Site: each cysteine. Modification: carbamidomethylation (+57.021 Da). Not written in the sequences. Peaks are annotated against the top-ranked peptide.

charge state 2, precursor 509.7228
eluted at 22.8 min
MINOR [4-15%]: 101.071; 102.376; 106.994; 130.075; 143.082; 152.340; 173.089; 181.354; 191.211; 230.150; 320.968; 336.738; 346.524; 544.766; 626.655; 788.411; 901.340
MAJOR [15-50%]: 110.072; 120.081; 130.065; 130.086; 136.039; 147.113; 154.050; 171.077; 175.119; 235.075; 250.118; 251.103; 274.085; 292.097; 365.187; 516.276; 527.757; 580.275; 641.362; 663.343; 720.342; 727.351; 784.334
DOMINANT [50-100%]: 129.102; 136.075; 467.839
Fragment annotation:
| m/z | ion |
|---|---|
| 147.113 | y1 |
| 365.187 | y3 |
| 580.275 | y5 |
| 727.351 | y6 |
| 292.097 | b3 |
| 129.102 | y1-H2O |
| 130.086 | y1-NH3 |
| 230.150 | y2-CH4SO |
| 516.276 | y5-CH4SO |
| 274.085 | b3-H2O |
| 101.071 | immonium Q |
| 120.081 | immonium F |
Likeliest peptide: GSM(+15.99)FSQAM(+15.99)K
How sure: 98%
Chemical formula: C41H67N11O15S2
Explained intensity: 34%
Bond coverage: 4 of 8
Source protein: A-kinase anchor protein 10, mitochondrial (AKAP10, O43572)
Protein's organism: Homo sapiens
Neutral mass: 1017.431 Da
Residues the ladder does not order: G1-M3, S5-Q6, A7-M8

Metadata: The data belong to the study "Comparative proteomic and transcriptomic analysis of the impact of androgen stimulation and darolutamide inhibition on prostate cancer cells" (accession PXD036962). This sample is of Homo sapiens origin. Sample details: strain: VCaP; material: prostate cancer cell line. The digesting enzyme was trypsin. For these measurements the instrument was Q Exactive Plus and fragmentation was done by HCD.